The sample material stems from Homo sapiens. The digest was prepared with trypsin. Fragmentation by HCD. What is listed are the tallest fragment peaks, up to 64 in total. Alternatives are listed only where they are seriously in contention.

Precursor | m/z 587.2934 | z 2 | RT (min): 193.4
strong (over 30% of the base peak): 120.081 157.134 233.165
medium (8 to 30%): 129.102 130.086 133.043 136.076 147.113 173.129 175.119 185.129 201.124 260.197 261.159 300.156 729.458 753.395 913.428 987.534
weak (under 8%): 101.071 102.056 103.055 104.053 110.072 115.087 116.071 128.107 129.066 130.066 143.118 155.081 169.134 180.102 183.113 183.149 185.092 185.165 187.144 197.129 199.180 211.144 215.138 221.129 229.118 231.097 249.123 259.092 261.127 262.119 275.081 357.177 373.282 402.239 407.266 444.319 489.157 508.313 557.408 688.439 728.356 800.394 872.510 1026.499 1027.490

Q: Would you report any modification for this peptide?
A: Modified: yes (carbamidomethylation on C3).

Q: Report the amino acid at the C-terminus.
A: Lysine, symbol K.

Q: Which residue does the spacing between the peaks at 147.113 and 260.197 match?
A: With a residue mass of 113.084, leucine or isoleucine (L/I) matches the gap of 113.084.

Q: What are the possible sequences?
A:
  FLC[Carbamidomethyl]NMTFLK, probability 99%

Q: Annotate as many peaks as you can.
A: {"immonium M": 104.053, "immonium F": 120.081, "y1-H2O": 129.102, "y1-NH3": 130.086, "immonium C(cam)": 133.043, "y1": 147.113, "int. TF-CO": 221.129, "a2": 233.165, "int. TF": 249.123, "y2": 260.197, "b2": 261.159, "int. C[Carbamidomethyl]N": 275.081, "y3": 407.266, "y4": 508.313, "y6": 753.395, "y7": 913.428}

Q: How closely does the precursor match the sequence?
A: Calculated m/z: 587.2934; error: 0.0 ppm.